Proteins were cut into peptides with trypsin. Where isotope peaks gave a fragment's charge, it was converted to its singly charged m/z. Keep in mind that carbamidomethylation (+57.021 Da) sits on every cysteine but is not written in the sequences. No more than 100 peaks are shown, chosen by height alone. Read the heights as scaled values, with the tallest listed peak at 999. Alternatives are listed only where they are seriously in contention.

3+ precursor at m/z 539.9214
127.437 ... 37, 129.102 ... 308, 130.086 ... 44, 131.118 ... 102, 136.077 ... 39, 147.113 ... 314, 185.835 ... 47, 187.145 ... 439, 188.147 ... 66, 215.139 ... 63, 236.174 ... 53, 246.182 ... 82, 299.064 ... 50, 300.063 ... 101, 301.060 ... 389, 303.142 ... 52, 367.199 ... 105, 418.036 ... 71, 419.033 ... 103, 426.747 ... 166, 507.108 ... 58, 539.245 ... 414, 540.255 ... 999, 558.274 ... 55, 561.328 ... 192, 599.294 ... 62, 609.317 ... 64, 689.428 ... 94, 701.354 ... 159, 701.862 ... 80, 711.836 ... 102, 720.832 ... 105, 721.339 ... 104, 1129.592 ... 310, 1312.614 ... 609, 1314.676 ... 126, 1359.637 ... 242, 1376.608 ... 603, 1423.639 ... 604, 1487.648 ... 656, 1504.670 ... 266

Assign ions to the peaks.
- y(1)-H2O, 129.102
- y(1)-NH3, 130.086
- immonium Y, 136.077
- y(1), 147.113
- y(7)^2+, 426.747
- y(5), 561.328
- y(6), 689.428
- y(11)-CH4SO, 1312.614
- y(11), 1376.608
- y(12)-NH3, 1487.648
- y(12), 1504.670

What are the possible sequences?
IQDM(+15.99)M(+15.99)DYKAETIK
Certainty: 0.99

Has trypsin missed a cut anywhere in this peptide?
Number missed: 1, directly after K8.

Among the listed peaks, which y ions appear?
y1, y5, y6, y7, y11 and y12.

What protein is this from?
SFRICE_014541 (SFRICE_014541, A0A2H1VJI6, Spodoptera frugiperda), residues 328 to 340; number of other genes with the same peptide: 2.

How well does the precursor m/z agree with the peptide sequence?
That is an error of -0.1 ppm, since the calculated m/z is 539.9215.